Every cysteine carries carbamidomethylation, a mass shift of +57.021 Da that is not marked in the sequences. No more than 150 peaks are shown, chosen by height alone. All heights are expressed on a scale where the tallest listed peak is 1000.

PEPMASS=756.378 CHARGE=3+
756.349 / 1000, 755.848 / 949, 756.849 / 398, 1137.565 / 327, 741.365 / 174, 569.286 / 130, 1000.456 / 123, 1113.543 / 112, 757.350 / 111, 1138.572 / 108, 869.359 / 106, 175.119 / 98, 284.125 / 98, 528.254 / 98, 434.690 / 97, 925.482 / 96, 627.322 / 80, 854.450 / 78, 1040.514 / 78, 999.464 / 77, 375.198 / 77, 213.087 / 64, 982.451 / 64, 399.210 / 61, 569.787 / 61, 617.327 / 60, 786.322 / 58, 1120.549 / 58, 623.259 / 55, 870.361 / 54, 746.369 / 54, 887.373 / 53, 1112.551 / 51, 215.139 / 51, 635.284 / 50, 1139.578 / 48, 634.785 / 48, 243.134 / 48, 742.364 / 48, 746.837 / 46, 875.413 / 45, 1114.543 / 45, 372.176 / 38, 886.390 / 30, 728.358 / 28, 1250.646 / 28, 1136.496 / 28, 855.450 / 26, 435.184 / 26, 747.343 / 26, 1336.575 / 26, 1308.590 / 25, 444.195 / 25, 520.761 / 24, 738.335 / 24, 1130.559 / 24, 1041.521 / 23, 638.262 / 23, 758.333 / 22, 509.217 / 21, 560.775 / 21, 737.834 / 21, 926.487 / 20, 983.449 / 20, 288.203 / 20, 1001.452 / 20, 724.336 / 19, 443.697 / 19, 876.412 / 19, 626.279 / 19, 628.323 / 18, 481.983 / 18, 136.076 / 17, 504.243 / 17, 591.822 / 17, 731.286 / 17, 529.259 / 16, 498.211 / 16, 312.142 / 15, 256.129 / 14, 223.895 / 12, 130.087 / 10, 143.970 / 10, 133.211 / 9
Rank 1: QPYHNYTLLPDALNVEHSR
Estimated probability: 0.99
Competing matches: none
PTMs: none; Theoretical neutral mass: 2266.1131 Da; Share of listed intensity explained: 41%; Bond coverage: 10 of 18; Species: Mus musculus; Neutral mass: 2266.112 Da; Order not shown by the fragments: Q1-L8, H17-S18
Assignments:
| m/z | ion |
|---|---|
| 175.12 | y1 |
| 399.21 | y3 |
| 528.25 | y4 |
| 627.32 | y5 |
| 741.37 | y6 |
| 854.45 | y7 |
| 925.48 | y8 |
| 1040.51 | y9 |
| 520.76 | y9++ |
| 1137.57 | y10 |
| 569.29 | y10++ |
| 1250.65 | y11 |
| 1130.56 | b9 |
| 724.34 | y6-NH3 |
| 1120.55 | y10-NH3 |
| 560.78 | y10-NH3++ |
| 509.22 | b4-NH3 |
| 623.26 | b5-NH3 |
| 786.32 | b6-NH3 |
| 886.39 | b7-H2O |
| 887.37 | b7-NH3 |
| 443.70 | b7-H2O++ |
| 999.46 | b8-H2O |
| 1000.46 | b8-NH3 |
| 1112.55 | b9-H2O |
| 1113.54 | b9-NH3 |
| 213.09 | internal PD |
| 215.14 | internal TL |
| 284.13 | internal PDA |
| 136.08 | Imm-Y |
| 529.26 | y4 isotope |
| 569.79 | y10++ isotope |
| 628.32 | y5 isotope |
| 742.36 | y6 isotope |
| 855.45 | y7 isotope |
| 926.49 | y8 isotope |
| 1001.45 | b8-NH3 isotope |
| 1041.52 | y9 isotope |
| 1114.54 | b9-NH3 isotope |
| 1138.57 | y10 isotope |
| 1139.58 | y10 2nd isotope |

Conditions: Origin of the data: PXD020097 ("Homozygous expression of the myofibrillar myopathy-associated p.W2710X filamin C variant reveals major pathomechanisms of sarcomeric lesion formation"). Sample organism: Mus musculus. Experimental condition: material: soleus muscle fiber sarcoplasm, laser-microdissected; extract: tryptic digest. The peptides come from proteins digested with trypsin. Instrument used: Q Exactive.